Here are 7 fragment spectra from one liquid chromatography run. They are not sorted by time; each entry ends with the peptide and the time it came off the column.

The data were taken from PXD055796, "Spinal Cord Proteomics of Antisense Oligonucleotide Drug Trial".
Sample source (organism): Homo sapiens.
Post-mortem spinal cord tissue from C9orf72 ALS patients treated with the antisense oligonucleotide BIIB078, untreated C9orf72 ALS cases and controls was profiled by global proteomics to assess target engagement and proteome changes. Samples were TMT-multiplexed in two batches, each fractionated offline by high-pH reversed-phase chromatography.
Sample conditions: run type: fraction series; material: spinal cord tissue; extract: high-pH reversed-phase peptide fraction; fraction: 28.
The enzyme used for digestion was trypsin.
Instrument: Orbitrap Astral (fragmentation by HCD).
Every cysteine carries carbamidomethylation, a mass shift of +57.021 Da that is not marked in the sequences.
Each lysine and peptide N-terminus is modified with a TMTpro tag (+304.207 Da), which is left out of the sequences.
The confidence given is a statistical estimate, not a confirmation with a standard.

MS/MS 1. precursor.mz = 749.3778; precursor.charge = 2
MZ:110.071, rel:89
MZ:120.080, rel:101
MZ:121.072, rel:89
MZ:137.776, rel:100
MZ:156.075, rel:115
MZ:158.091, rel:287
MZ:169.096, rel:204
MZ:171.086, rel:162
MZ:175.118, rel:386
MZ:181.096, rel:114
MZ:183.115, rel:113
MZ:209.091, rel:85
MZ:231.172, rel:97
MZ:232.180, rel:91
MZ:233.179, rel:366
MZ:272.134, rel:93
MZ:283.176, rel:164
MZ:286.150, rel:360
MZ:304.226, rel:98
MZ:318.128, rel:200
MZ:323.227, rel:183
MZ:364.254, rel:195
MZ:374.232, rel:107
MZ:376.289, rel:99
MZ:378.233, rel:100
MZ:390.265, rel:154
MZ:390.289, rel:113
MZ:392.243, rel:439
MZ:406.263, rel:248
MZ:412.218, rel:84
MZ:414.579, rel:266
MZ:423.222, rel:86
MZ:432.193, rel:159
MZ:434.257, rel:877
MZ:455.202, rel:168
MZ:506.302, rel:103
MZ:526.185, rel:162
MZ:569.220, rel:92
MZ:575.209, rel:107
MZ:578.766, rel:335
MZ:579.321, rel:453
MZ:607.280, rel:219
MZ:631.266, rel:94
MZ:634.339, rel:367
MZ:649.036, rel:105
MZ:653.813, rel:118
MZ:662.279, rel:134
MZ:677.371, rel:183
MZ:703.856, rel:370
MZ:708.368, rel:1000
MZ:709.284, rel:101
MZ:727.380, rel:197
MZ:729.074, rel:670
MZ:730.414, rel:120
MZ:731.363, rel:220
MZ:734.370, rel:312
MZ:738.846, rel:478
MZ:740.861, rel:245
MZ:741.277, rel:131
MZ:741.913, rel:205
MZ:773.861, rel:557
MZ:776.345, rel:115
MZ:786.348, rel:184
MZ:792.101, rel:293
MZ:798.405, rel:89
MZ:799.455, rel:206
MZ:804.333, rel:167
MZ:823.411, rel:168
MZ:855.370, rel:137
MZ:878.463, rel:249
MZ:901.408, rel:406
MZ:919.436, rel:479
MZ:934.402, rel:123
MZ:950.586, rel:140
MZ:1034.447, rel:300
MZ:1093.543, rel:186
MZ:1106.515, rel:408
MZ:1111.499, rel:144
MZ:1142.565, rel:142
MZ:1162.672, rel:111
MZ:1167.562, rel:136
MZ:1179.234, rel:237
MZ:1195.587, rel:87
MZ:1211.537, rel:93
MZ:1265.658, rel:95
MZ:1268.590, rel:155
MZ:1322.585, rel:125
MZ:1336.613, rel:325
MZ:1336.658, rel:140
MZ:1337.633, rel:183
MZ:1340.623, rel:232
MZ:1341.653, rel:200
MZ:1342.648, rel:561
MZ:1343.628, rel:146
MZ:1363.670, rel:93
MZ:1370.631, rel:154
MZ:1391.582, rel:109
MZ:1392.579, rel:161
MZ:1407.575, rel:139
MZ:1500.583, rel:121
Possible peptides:
1. SPADDELYQR (very strong, 99%)
Explained peaks: 175.118 (y1), 579.321 (y4), 708.368 (y5), 823.411 (y6), 1106.515 (y9), 392.243 (b1), 919.436 (b6), 1195.587 (b8), 158.091 (y1-NH3), 286.150 (y2-NH3), 901.408 (b6-H2O), 364.254 (a1), 740.861 (parent-NH3(2+))
Retention time: 2.6 min

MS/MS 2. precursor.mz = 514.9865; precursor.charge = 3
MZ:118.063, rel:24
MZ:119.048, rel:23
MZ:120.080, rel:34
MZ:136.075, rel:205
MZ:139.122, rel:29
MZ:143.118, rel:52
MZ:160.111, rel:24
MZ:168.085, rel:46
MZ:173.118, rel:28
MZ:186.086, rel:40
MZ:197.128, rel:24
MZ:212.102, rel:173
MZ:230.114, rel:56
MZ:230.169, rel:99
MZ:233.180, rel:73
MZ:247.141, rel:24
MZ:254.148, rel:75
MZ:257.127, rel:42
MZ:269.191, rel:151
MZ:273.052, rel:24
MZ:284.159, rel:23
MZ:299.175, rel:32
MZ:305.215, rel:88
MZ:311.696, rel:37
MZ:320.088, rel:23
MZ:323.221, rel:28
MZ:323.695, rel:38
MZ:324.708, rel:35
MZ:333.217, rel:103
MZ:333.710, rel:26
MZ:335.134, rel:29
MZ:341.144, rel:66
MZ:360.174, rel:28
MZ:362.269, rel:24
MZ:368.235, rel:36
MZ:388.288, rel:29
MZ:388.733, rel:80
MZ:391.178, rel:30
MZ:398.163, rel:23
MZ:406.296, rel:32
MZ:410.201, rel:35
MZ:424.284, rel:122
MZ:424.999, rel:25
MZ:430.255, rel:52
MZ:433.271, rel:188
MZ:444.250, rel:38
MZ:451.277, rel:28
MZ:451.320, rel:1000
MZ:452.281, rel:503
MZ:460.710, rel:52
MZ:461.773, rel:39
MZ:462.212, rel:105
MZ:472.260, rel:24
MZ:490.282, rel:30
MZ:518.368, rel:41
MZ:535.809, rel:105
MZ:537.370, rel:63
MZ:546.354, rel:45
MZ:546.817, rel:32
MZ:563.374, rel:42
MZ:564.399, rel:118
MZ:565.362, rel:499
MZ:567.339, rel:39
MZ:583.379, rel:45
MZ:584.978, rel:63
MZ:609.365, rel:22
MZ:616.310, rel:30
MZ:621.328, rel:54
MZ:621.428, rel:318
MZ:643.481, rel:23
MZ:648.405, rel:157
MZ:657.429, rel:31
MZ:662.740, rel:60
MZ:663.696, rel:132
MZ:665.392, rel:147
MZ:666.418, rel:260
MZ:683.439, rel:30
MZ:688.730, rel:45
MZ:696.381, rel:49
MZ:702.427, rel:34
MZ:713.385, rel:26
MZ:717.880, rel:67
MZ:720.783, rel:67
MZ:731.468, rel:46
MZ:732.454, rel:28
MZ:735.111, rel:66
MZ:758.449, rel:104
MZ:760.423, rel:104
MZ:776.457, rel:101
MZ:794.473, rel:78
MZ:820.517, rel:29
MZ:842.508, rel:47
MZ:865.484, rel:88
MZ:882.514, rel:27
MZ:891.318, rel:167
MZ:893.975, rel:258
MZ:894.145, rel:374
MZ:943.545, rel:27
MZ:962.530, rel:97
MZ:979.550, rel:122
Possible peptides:
1. FITQQGIK (very strong, 99%)
Explained peaks: 451.320 (y1), 564.399 (y2), 621.428 (y3), 452.281 (b1), 565.362 (b2), 666.418 (b3), 794.473 (b4), 979.550 (b6), 731.468 (y4-H2O), 732.454 (y4-NH3), 648.405 (b3-H2O), 776.457 (b4-H2O), 962.530 (b6-NH3), 424.284 (a1), 537.370 (a2), 186.086 (internal QG), 212.102 (internal TQ-H2O), 230.114 (internal TQ), 120.080 (Imm-F), 305.215 (whole tag)
Retention time: 6.7 min

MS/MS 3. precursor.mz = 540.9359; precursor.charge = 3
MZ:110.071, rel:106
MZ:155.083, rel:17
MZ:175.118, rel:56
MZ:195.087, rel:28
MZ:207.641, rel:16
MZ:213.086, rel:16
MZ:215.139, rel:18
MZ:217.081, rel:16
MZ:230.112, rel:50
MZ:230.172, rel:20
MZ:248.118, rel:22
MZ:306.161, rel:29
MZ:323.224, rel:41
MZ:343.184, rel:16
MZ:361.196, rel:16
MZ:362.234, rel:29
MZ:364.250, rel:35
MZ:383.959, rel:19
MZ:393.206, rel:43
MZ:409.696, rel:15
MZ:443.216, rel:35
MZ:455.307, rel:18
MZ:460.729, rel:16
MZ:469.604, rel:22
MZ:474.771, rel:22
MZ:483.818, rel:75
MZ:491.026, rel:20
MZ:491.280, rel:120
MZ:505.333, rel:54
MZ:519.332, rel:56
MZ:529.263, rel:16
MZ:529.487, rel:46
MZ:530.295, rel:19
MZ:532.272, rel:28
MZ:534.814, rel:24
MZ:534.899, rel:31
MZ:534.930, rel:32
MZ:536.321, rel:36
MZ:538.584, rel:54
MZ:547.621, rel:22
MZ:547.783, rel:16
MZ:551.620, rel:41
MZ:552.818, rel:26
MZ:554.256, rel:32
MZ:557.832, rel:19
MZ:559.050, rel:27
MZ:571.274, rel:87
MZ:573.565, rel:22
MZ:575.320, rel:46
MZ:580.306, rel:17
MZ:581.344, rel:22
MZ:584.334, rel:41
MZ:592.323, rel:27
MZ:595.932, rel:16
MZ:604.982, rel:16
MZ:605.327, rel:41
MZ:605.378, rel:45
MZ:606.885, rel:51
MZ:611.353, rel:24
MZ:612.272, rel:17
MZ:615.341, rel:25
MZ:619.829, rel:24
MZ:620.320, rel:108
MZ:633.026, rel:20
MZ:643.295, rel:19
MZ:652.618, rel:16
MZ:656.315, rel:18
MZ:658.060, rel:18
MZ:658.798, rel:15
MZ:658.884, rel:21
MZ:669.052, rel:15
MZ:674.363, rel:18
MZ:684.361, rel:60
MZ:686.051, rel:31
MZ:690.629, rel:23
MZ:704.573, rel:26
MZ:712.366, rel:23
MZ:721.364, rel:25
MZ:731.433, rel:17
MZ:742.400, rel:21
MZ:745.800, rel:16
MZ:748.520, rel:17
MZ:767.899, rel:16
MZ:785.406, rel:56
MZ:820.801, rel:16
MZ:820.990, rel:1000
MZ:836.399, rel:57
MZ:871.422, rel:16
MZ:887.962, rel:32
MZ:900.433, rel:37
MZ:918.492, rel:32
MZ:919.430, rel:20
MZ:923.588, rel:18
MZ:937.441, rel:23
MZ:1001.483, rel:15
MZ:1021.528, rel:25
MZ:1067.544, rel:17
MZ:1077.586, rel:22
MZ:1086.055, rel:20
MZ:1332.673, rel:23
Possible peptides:
1. GEETDTIQHMR (very strong, 99%)
Explained peaks: 175.118 (y1), 306.161 (y2), 443.216 (y3), 571.274 (y4), 684.361 (y5), 785.406 (y6), 393.206 (y6(2+)), 900.433 (y7), 1001.483 (y8), 362.234 (b1), 491.280 (b2), 620.320 (b3), 721.364 (b4), 836.399 (b5), 937.441 (b6), 554.256 (y4-NH3), 919.430 (b6-H2O), 592.323 (a3), 534.930 (parent-H2O(3+)), 110.071 (Imm-H)
Retention time: 1.7 min

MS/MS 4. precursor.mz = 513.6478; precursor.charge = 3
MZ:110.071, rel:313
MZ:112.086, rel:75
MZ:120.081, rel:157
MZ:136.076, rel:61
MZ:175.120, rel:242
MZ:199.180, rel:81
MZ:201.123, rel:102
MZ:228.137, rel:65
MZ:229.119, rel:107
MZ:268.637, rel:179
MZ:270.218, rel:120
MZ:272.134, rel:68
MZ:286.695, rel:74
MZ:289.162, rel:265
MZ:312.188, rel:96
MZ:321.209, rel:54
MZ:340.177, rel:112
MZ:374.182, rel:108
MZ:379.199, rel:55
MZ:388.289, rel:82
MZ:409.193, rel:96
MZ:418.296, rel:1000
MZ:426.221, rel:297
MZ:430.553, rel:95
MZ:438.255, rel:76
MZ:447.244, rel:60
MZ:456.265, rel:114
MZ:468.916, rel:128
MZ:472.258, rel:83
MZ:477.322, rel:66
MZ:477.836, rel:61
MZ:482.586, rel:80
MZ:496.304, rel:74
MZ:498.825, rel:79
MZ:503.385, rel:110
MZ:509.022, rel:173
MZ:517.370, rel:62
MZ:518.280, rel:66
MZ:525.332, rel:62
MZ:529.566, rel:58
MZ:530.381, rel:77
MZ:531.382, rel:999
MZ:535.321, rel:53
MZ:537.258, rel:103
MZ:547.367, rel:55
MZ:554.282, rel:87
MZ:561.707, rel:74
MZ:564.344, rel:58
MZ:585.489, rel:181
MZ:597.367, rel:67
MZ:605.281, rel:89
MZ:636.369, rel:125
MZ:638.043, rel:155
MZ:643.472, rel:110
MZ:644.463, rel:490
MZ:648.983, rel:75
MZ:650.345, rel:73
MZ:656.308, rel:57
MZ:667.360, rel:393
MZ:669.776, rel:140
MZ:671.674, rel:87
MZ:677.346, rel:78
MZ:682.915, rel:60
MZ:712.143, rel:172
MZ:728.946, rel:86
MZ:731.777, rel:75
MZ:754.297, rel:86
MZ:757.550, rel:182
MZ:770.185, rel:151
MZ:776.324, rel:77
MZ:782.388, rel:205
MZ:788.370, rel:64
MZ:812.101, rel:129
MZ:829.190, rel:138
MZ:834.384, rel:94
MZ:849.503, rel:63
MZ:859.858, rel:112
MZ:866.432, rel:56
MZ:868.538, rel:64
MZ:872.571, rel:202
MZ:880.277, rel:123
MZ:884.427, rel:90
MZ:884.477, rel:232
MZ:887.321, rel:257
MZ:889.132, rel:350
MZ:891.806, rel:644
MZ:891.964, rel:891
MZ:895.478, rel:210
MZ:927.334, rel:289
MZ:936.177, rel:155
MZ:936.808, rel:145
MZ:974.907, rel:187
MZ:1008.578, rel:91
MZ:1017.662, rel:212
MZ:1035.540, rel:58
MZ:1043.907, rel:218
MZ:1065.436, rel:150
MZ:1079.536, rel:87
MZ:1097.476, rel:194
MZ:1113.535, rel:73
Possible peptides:
1. LLLLDLQHNR (very strong, 99%)
Explained peaks: 175.120 (y1), 289.162 (y2), 426.221 (y3), 554.282 (y4), 667.360 (y5), 782.388 (y6), 895.478 (y7), 1008.578 (y8), 418.296 (b1), 531.382 (b2), 644.463 (b3), 757.550 (b4), 872.571 (b5), 682.915 (b9(2+)), 272.134 (y2-NH3), 409.193 (y3-NH3), 537.258 (y4-NH3), 650.345 (y5-NH3), 503.385 (a2), 110.071 (Imm-H), 112.086 (Imm-R-NH3)
Retention time: 9.4 min

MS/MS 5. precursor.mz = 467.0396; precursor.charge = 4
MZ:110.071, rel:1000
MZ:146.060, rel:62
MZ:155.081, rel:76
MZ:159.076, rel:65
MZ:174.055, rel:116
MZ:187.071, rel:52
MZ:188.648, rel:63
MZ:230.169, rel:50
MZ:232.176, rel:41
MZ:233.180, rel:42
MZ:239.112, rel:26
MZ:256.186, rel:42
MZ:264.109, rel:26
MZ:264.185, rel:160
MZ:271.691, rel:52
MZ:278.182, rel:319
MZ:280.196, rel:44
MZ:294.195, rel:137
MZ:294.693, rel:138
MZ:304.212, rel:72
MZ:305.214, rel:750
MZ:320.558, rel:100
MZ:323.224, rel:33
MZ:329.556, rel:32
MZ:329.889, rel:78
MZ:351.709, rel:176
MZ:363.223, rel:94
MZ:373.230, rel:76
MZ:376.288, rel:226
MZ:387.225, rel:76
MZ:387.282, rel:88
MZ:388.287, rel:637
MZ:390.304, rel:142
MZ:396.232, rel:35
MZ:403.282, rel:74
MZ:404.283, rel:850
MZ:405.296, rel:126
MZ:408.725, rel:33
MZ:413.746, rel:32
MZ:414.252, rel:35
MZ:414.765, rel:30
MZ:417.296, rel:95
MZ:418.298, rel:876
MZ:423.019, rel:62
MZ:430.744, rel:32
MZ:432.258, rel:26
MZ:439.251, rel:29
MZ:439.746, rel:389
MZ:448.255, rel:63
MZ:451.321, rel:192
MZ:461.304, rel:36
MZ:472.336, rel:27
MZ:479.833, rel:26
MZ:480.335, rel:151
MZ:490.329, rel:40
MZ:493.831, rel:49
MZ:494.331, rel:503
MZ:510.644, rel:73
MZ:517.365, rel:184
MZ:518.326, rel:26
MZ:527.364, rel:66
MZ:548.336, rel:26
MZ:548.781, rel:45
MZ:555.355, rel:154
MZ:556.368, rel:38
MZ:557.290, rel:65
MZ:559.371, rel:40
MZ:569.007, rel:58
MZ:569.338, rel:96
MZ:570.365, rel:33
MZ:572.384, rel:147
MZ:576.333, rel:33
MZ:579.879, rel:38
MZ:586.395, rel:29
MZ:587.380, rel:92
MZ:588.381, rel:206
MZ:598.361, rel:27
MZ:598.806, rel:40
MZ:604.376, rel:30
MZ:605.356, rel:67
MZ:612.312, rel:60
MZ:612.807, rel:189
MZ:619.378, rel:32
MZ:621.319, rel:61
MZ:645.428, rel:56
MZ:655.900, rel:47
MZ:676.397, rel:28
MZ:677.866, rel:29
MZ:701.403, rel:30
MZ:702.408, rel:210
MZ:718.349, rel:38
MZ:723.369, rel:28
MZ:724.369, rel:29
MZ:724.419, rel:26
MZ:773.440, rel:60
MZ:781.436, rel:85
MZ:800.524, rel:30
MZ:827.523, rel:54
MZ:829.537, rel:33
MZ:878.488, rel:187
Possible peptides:
1. LHKPGKDAS (very strong, 98%)
Explained peaks: 724.419 (y4), 781.436 (y5), 878.488 (y6), 439.746 (y6(2+)), 655.900 (y7(2+)), 418.298 (b1), 555.355 (b2), 278.182 (b2(2+)), 494.331 (b3(2+)), 329.889 (b3(3+)), 159.076 (y2-H2O), 430.744 (y6-H2O(2+)), 390.304 (a1), 527.364 (a2), 587.380 (internal KPG), 605.356 (internal GKD), 676.397 (internal GKDA), 702.408 (internal PGKD), 110.071 (Imm-H), 305.214 (whole tag)
Retention time: 2.2 min

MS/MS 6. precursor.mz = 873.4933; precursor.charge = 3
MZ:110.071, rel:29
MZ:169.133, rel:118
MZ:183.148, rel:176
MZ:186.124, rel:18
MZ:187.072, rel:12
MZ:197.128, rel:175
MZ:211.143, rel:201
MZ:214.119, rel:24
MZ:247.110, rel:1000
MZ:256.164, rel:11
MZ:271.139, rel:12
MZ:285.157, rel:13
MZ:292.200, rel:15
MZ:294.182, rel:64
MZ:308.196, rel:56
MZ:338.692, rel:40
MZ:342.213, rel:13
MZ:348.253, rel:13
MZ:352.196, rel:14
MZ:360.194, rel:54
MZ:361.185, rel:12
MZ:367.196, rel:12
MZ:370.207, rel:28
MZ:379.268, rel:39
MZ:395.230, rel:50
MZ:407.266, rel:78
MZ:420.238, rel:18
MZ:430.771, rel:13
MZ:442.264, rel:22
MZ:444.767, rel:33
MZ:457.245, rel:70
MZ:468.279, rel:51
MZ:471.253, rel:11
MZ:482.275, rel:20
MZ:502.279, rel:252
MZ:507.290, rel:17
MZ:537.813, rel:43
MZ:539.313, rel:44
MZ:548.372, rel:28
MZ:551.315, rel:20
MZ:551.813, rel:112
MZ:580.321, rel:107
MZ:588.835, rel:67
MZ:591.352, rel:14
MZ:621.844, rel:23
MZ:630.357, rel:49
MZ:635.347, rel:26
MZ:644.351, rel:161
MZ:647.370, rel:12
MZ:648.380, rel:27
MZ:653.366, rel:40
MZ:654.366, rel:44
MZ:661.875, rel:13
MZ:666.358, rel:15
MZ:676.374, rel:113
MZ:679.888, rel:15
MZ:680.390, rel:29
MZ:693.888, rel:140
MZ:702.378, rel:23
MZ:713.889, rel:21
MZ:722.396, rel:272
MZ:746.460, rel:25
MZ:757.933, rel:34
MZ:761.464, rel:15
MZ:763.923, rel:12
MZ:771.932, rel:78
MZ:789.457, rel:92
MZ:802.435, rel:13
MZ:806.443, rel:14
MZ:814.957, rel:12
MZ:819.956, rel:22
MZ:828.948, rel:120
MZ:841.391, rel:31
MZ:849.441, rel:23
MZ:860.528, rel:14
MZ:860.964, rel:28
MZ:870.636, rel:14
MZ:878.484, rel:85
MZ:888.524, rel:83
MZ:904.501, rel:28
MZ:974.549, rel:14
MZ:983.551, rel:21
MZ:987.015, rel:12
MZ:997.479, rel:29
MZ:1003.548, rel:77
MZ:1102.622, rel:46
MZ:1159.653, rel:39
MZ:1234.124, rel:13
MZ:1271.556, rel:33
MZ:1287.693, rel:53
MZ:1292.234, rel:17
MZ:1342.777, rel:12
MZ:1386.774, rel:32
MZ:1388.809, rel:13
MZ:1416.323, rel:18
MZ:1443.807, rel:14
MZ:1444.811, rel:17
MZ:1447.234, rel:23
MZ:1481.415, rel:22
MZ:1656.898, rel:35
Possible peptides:
1. YAHLVDVGQVGVNVPIPVPLPM (very strong, 99%)
Explained peaks: 247.110 (y2), 360.194 (y3), 457.245 (y4), 653.366 (y6), 468.279 (b1), 539.313 (b2), 676.374 (b3), 338.692 (b3(2+)), 789.457 (b4), 395.230 (b4(2+)), 888.524 (b5), 444.767 (b5(2+)), 1003.548 (b6), 502.279 (b6(2+)), 1102.622 (b7), 551.813 (b7(2+)), 1159.653 (b8), 580.321 (b8(2+)), 1287.693 (b9), 644.351 (b9(2+)), 1386.774 (b10), 693.888 (b10(2+)), 1443.807 (b11), 722.396 (b11(2+)), 771.932 (b12(2+)), 1656.898 (b13), 828.948 (b13(2+)), 878.484 (b14(2+)), 983.551 (b16(2+)), 635.347 (b9-H2O(2+)), 713.889 (b11-NH3(2+)), 819.956 (b13-H2O(2+)), 974.549 (b16-H2O(2+)), 648.380 (a3), 761.464 (a4), 860.528 (a5), 169.133 (internal VP-CO), 183.148 (internal PI-CO), 186.124 (internal VN-CO), 197.128 (internal VP), 211.143 (internal PI), 214.119 (internal VN), 256.164 (internal VGV), 271.139 (internal GVN), 285.157 (internal VGQ), 294.182 (internal PVP), 308.196 (internal PIP), 370.207 (internal VGVN), 407.266 (internal VPIP), 110.071 (Imm-H), 1444.811 (b11 isotope)
Retention time: 16.3 min

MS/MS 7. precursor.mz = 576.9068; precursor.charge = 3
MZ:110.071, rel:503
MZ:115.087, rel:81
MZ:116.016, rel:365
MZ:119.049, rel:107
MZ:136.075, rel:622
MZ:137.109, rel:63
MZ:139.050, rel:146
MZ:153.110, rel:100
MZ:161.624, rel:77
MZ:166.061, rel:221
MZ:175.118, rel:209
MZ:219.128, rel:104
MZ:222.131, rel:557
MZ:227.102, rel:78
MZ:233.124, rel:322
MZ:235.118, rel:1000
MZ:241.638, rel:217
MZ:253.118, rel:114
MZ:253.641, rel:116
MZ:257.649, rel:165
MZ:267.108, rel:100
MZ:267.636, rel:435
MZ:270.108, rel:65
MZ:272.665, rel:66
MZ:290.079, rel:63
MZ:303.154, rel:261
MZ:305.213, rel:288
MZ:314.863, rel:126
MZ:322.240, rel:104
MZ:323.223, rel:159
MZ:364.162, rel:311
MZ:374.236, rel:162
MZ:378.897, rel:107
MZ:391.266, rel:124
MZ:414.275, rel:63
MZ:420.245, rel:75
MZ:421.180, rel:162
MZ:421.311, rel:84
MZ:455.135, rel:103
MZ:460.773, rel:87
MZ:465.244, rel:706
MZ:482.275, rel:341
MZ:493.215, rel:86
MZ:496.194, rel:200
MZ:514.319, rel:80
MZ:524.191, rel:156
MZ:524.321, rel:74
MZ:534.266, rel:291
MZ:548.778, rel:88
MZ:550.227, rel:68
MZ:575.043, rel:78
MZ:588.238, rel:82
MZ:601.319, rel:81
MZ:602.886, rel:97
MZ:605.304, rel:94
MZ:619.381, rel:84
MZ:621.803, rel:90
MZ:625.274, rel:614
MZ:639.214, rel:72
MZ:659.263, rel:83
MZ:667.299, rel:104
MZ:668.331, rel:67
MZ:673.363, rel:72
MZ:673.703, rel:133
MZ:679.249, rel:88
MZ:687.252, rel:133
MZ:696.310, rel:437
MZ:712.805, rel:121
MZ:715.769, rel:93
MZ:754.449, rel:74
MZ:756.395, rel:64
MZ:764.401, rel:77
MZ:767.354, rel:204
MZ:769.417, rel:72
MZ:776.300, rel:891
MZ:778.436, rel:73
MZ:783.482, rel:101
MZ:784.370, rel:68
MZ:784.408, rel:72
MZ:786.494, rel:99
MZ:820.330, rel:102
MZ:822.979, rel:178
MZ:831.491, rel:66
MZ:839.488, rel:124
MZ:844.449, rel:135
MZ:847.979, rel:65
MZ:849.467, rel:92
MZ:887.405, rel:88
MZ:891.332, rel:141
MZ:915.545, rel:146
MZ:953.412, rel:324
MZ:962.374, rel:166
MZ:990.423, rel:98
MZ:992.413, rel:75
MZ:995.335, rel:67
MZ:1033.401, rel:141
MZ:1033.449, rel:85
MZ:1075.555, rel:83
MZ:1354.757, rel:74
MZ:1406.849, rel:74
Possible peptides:
1. CCAAADPHECYA (very strong, 99%)
Explained peaks: 253.118 (y2), 679.249 (y5), 776.300 (y6), 891.332 (y7), 962.374 (y8), 1033.401 (y9), 465.244 (b1), 625.274 (b2), 696.310 (b3), 767.354 (b4), 953.412 (b6), 820.330 (b11(2+)), 364.162 (internal PHE), 421.180 (internal ADPH), 524.191 (internal PHEC), 687.252 (internal PHECY), 110.071 (Imm-H), 136.075 (Imm-Y), 305.213 (whole tag)
Retention time: 1.8 min